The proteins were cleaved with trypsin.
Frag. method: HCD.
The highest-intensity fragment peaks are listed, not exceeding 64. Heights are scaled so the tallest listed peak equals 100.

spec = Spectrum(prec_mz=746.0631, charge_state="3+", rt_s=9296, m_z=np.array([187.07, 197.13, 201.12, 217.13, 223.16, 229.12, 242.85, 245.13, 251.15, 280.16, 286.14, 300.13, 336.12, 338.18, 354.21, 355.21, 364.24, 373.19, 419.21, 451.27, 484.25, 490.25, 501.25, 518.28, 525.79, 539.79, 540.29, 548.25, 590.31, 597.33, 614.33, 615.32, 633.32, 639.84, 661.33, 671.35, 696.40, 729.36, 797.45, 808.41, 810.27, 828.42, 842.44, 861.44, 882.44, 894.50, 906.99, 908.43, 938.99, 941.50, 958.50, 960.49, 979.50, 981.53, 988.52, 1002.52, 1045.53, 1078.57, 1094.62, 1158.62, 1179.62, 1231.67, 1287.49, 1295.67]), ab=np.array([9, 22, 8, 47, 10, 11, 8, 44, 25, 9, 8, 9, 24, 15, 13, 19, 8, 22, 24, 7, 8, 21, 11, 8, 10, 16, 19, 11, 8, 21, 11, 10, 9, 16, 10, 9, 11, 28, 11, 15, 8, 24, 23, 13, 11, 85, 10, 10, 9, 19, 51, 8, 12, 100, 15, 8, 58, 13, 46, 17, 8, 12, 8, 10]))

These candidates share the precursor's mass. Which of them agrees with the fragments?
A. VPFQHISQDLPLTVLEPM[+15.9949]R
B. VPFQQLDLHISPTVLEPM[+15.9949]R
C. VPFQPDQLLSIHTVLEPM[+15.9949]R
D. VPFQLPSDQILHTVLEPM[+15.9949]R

Best fit: B
For the b and y ions, the match counts are 5 for A, 14 for B, 5 for C and 5 for D.

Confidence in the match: 99%
Annotation: 197.13 b2, 286.14 internal SPT, 338.18 internal HIS, 355.21 y3-CH4SO, 364.24 internal LHI, 373.19 internal PFQ, 419.21 y3, 451.27 internal LHIS, 484.25 y4-CH4SO, 501.25 internal PFQQ, 539.79 b9 2+, 540.29 b9 2+ isotope, 548.25 y4, 597.33 y5-CH4SO, 614.33 internal PFQQL, 639.84 b11 2+, 661.33 y5, 696.40 y6-CH4SO, 729.36 internal PFQQLD, 797.45 y7-CH4SO, 828.42 b7, 861.44 y7, 894.50 y8-CH4SO, 941.50 b8, 958.50 y8, 981.53 y9-CH4SO, 1045.53 y9, 1078.57 b9, 1094.62 y10-CH4SO, 1158.62 y10, 1231.67 y11-CH4SO, 1295.67 y11